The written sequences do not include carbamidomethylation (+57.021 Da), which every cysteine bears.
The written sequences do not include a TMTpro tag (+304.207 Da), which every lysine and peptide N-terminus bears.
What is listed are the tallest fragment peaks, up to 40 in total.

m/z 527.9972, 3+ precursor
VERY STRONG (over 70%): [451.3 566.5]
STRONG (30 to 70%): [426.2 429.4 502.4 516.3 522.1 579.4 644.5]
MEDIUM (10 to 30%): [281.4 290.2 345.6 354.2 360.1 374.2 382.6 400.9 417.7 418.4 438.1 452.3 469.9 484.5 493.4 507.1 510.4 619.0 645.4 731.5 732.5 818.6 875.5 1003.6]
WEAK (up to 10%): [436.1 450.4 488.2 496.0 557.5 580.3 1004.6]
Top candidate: ILISSGQQK (99%)
Mods: only the fixed ones | Monoisotopic mass: 1580.9747 Da | Mass error: -3.1 ppm | Intensity explained: 74% | Neutral mass: 1580.970 Da
What each peak is:
| m/z | ion |
|---|---|
| 451.3 | y1 |
| 579.4 | y2 |
| 290.2 | y2++ |
| 354.2 | y3++ |
| 382.6 | y4++ |
| 426.2 | y5++ |
| 469.9 | y6++ |
| 418.4 | b1 |
| 644.5 | b3 |
| 731.5 | b4 |
| 818.6 | b5 |
| 875.5 | b6 |
| 1003.6 | b7 |
| 502.4 | b7++ |
| 566.5 | b8++ |
| 400.9 | b5-H2O++ |
| 429.4 | b6-H2O++ |
| 493.4 | b7-H2O++ |
| 557.5 | b8-H2O++ |
| 522.1 | parent-H2O+++ |
| 452.3 | y1 iso1 |
| 580.3 | y2 iso1 |
| 645.4 | b3 iso1 |
| 732.5 | b4 iso1 |
| 1004.6 | b7 iso1 |

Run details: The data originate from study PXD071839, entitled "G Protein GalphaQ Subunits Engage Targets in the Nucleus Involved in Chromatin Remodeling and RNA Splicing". The sample was obtained from Homo sapiens. Experimental condition: strain: HEK293A; material: cells; extract: streptavidin pulldown of biotinylated proteins; multiplexed conditions: Galphaq(Q209L)-TurboID, Galphaq(wild type)-TurboID, TurboID-CaaX control. Digestion: trypsin. Fragmentation was carried out by CID, with Orbitrap Fusion as the instrument. MS2 resolution: low (0.5 m/z tolerance).